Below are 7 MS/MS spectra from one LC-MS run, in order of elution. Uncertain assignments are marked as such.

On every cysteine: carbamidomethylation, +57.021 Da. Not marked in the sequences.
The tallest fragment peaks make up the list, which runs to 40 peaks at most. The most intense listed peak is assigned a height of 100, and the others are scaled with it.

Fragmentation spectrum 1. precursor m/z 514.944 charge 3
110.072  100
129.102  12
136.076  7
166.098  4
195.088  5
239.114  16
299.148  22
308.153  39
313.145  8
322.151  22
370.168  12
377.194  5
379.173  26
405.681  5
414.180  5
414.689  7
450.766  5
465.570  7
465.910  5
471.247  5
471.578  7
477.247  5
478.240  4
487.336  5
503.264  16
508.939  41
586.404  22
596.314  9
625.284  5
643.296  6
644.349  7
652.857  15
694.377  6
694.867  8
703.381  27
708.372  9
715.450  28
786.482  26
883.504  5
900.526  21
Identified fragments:
487.336: y_4
586.404: y_5
715.450: y_6
786.482: y_7
900.526: y_8
450.766: y_8^2
596.314: y_11^2
652.857: y_12^2
703.381: y_13^2
239.114: b_2
643.296: b_6
322.151: b_6^2
379.173: b_7^2
414.689: b_8^2
883.504: y_8-NH3
644.349: y_12-NH3^2
694.377: y_13-H2O^2
694.867: y_13-NH3^2
625.284: b_6-H2O
313.145: b_6-H2O^2
370.168: b_7-H2O^2
508.939: prec-H2O^3
195.088: int(GH)
110.072: Imm-H
Candidates, best first: {"HTIN[Ammonia-loss]GHNAEVRKAL": "likely, 70%"}
Observed mass: 1541.810 Da

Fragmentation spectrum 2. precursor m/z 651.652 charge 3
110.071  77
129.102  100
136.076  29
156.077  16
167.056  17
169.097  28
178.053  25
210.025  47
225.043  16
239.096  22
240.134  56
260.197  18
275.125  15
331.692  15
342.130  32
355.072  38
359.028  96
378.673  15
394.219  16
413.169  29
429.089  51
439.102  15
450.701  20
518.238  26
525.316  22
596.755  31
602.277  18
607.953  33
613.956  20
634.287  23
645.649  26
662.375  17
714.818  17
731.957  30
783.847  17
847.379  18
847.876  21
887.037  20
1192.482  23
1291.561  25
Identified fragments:
260.197: y_2
525.316: y_4
662.375: y_5
331.692: y_5^2
378.673: b_6^2
450.701: b_8^2
1192.482: b_10
596.755: b_10^2
1291.561: b_11
714.818: b_12^2
847.379: b_14^2
645.649: prec-H2O^3
394.219: int(HQK)
110.071: Imm-H
136.076: Imm-Y
847.876: b_14^2+i
Candidates, best first: {"AEFRHDSGYEVHHQKL": "probable, 90%"}
PTMs: none; Calculated mass: 1951.9289 Da; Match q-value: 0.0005; Taxon: Homo sapiens; Observed mass: 1951.934 Da; Cleavage: one end was not made by the enzyme

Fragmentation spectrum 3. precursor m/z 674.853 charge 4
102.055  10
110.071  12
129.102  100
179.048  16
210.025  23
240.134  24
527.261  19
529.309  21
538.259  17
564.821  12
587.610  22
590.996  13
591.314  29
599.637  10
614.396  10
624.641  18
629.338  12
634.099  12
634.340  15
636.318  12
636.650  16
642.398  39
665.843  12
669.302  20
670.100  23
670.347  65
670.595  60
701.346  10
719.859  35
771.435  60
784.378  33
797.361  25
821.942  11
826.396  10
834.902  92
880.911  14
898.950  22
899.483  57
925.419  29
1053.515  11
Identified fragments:
538.259: y_4
669.302: y_5
797.361: y_6
925.419: y_7
1053.515: y_8
527.261: y_8^2
591.314: y_9^2
719.859: y_12^2
784.378: y_13^2
834.902: y_14^2
898.950: y_15^2
599.637: y_15^3
529.309: b_5
642.398: b_6
771.435: b_7
564.821: b_10^2
629.338: b_11^2
821.942: b_15^2
590.996: b_16^3
826.396: y_14-NH3^2
614.396: a_6
670.100: prec-H2O^4
670.347: prec-NH3^4
102.055: Imm-E
670.595: prec-NH3^4+i
Candidates, best first: {"RVVSSIEQKTEGAEKKQQMAREY picked at isotope +1": "confident, 99%"}
PTMs: none; Calculated mass: 2694.3759 Da; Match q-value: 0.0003; Taxon: Homo sapiens; Observed mass: 2695.383 Da (M+1 peak)

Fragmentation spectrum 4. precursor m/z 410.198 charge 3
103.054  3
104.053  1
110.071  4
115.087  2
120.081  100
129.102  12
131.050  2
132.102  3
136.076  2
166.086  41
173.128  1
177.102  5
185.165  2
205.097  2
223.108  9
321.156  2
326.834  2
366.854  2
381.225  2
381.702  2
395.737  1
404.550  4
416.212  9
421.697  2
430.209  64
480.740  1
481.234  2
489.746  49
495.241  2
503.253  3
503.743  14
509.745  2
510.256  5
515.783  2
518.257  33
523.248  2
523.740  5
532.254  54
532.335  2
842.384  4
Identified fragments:
166.086: y_1
223.108: y_2
430.209: b_9^2
503.743: b_10^2
532.254: b_11^2
205.097: y_2-H2O
842.384: b_9-NH3
421.697: b_9-NH3^2
523.248: b_11-H2O^2
523.740: b_11-NH3^2
120.081: Imm-F
Candidates, best first: {"SSRSGRGGNFGF": "probable, 90%"}
PTMs: none; Calculated mass: 1227.5745 Da; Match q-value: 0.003; Taxon: Homo sapiens; Observed mass: 1227.572 Da; Cleavage: one end was not made by the enzyme

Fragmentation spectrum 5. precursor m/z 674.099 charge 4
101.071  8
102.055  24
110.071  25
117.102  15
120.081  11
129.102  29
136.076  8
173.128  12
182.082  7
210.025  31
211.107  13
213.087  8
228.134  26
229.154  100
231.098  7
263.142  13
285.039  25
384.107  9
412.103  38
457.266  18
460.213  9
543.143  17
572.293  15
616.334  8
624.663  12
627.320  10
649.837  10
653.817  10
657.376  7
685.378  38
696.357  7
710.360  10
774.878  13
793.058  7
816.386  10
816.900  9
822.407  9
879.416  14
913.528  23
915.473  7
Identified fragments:
229.154: y_2
913.528: y_8
457.266: y_8^2
228.134: b_2
653.817: b_12^2
710.360: b_13^2
774.878: b_14^2
211.107: b_2-NH3
572.293: int(PTVHH)
685.378: int(PTVHHL)
101.071: Imm-Q
102.055: Imm-E
110.071: Imm-H
Candidates, best first: {"VQKMETKTESSGIETEPTVHHLPL picked at isotope +2": "probable, 90%"}
PTMs: none; Calculated mass: 2690.3585 Da; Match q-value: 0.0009; Taxon: Homo sapiens; Observed mass: 2692.367 Da (M+2 peak)

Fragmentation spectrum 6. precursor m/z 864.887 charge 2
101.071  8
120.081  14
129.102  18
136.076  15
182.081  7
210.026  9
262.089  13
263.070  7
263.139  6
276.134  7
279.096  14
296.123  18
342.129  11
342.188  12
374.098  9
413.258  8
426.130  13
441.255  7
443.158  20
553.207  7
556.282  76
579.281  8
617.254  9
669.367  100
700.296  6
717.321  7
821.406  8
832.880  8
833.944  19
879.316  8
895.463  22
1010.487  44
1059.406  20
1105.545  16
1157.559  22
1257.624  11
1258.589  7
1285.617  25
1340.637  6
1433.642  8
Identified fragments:
182.081: y_1
296.123: y_2
443.158: y_3
1059.406: y_8
342.188: b_3
441.255: b_4
556.282: b_5
669.367: b_6
895.463: b_8
1010.487: b_9
1157.559: b_10
579.281: b_10^2
1285.617: b_11
279.096: y_2-NH3
426.130: y_3-NH3
553.207: y_4-H2O
413.258: a_4
1257.624: a_11
276.134: int(FQ)
342.129: int(PED)
617.254: int(PEDFQ)
101.071: Imm-Q
120.081: Imm-F
136.076: Imm-Y
Candidates, best first: {"GQRVDLPEDFQM[Oxidation]NY picked at isotope +1": "confident, 99%"}
PTMs: oxidation on M12; Calculated mass: 1726.7621 Da; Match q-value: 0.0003; Taxon: Homo sapiens; Observed mass: 1727.759 Da (M+1 peak)

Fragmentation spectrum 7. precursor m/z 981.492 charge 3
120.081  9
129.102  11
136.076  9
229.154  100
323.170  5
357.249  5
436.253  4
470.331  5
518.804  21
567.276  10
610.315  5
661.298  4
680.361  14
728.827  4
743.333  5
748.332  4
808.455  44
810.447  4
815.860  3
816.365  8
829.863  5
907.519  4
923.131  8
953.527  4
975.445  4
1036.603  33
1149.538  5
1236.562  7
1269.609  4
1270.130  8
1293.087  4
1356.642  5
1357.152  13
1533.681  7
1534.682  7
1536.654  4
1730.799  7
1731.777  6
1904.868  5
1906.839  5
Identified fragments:
229.154: y_2
357.249: y_3
470.331: y_4
1036.603: y_9
518.804: y_9^2
610.315: b_6
748.332: b_14^2
829.863: b_15^2
1904.868: b_17
1356.642: b_24^2
323.170: int(PPQ)
436.253: int(PPQI)
567.276: int(PPKED)
680.361: int(PPKEDI)
120.081: Imm-F
136.076: Imm-Y
1357.152: b_24^2+i
Candidates, best first: {"SSPPQIKDEPEDDGYFVPPKEDIKPL picked at isotope +2": "probable, 90%"}
PTMs: none; Calculated mass: 2939.4440 Da; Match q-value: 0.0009; Taxon: Homo sapiens; Observed mass: 2941.454 Da (M+2 peak)

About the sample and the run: Material from Homo sapiens was analysed. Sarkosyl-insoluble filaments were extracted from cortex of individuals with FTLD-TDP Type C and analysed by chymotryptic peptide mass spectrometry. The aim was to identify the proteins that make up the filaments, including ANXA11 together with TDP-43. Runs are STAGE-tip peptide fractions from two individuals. Experimental condition: material: prefrontal cortex, sarkosyl-insoluble filament extract; clinical group: FTLD-TDP type C; extract: sarkosyl-insoluble, chymotrypsin digest; fraction: 2. Digestion protease: chymotrypsin. Tandem mass spectra were obtained on Q Exactive Plus by means of HCD fragmentation.